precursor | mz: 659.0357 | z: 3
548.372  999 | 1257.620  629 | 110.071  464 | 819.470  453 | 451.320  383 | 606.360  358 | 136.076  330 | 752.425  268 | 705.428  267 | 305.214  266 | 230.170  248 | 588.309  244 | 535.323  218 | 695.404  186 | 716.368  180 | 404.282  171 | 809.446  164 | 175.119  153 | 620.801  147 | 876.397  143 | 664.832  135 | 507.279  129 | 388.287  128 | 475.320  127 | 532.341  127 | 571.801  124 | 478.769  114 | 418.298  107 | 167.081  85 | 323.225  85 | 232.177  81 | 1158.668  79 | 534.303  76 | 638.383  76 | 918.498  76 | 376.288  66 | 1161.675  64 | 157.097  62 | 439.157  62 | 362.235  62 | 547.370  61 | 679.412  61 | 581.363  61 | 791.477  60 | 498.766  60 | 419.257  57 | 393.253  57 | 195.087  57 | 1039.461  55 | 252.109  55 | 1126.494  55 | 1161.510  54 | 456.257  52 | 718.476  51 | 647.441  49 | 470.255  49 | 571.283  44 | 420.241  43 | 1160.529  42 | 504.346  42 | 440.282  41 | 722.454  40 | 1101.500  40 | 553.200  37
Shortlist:
#1 [+304.2071]-VMAVNHGEDAVPK[+304.2071] - 99%
Modified residues: a TMTpro tag on the N-terminus and a TMTpro tag on K13; Monoisotopic mass: 1974.0854 Da; Precursor mass error: -0.1 ppm; Explained intensity: 57%; Bonds covered: 12 of 12; Taxon: Mus musculus
Peaks accounted for: 110.071 (imm. H), 195.087 (int. HG), 252.109 (int. NH), 305.214 (tag ion), 376.288 (a1), 404.282 (b1), 439.157 (int. HGED), 451.320 (y1), 470.255 (b6-17(2+)), 478.769 (b6(2+)), 498.766 (b7-17(2+)), 507.279 (b7(2+)), 535.323 (b2), 548.372 (y2), 571.801 (b8(2+)), 606.360 (b3), 620.801 (b9-17(2+)), 647.441 (y3), 664.832 (b10(2+)), 705.428 (b4), 718.476 (y4), 791.477 (a5), 819.470 (b5), 1257.620 (b9)

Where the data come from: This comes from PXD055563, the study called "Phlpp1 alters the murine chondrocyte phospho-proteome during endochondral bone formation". The sample comes from Mus musculus. Experimental condition: material: chondrocytes; extract: total protein (unenriched); fraction: 05. The protease here was trypsin. Source instrument: Orbitrap Fusion Lumos.